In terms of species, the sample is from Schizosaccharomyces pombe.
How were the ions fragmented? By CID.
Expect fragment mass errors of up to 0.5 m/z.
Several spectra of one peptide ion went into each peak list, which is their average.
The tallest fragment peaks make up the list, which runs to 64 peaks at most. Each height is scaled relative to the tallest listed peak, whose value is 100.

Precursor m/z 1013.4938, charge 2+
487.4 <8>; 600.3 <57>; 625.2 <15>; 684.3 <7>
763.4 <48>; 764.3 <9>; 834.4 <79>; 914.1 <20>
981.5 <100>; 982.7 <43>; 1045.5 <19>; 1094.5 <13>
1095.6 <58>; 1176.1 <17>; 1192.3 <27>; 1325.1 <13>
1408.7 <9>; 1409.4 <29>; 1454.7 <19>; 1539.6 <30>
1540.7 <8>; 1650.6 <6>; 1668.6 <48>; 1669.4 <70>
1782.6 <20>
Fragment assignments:
* 487.4 = y4
* 600.3 = y5
* 684.3 = b6-H2O
* 763.4 = y6
* 764.3 = y6 isotope
* 834.4 = y7
* 981.5 = y8
* 1045.5 = b9
* 1094.5 = y9
* 1192.3 = b10
* 1408.7 = b12-H2O
* 1539.6 = b13
* 1540.7 = b13 isotope
* 1650.6 = b14-H2O
* 1668.6 = b14
* 1782.6 = b15
Peptide: GITWDEETLFAYLENPK
Posterior probability: 0.99
Mods: none | Calculated monoisotopic mass: 2024.9731 Da | Backbone bonds with an ion: 8 of 16 | Protein: Cytochrome c (cyc1, P00046) | Protein's organism: Schizosaccharomyces pombe | Residues the ladder does not order: G1-T8, P16-K17